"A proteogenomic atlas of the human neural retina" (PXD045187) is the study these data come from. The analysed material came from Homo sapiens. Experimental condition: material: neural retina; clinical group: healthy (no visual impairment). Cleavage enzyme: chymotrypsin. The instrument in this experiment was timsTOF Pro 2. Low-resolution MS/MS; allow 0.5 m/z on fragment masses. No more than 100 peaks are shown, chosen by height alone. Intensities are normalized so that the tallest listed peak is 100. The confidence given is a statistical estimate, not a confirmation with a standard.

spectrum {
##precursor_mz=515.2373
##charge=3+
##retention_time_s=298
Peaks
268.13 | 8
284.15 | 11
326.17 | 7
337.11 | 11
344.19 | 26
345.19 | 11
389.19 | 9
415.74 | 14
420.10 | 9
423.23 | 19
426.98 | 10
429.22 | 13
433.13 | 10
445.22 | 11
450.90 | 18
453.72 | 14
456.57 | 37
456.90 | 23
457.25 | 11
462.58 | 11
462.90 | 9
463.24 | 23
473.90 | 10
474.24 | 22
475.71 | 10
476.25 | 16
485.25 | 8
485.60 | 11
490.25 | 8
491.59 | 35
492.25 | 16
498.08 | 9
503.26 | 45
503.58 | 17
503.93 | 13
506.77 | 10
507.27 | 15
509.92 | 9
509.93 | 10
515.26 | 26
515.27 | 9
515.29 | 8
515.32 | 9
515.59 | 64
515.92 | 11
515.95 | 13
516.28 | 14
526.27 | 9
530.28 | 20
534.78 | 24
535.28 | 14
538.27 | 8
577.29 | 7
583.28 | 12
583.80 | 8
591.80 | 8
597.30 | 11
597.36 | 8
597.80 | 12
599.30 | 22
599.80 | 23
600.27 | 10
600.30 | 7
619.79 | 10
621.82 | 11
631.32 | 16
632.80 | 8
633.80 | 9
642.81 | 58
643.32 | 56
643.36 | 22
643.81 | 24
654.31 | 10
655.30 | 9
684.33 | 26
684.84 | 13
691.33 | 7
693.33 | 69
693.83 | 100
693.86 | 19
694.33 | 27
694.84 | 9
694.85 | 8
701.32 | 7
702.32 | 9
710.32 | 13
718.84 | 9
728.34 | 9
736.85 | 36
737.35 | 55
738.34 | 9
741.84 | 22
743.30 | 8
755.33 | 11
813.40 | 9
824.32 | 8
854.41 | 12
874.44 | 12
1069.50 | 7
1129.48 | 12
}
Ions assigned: 344.19 -> y3+, 530.28 -> y5+, 631.32 -> y6+, 874.44 -> y8+, 534.78 -> y10++, 599.30 -> y11++, 642.81 -> y12++, 693.33 -> y13++, 736.85 -> y14++, 491.59 -> y14+++, 476.25 -> b5+, 457.25 -> b9++, 326.17 -> y3-H2O+, 591.80 -> b12-H2O++
Assignment: ASTSEGHDKTSVSTH
How sure: 0.99
Lower-ranked matches: none
Modifications: none
Molecular formula: C61H98N20O27
Monoisotopic mass: 1542.6910 Da
Precursor mass error: -0.6 ppm
Intensity explained: 21%
Bond coverage: 9 of 14
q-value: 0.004
Protein match: Soluble lamin-associated protein of 75 kDa (FAM169A, Q9Y6X4)
Observed mass: 1542.690 Da
Peptide ends: one end was not made by the enzyme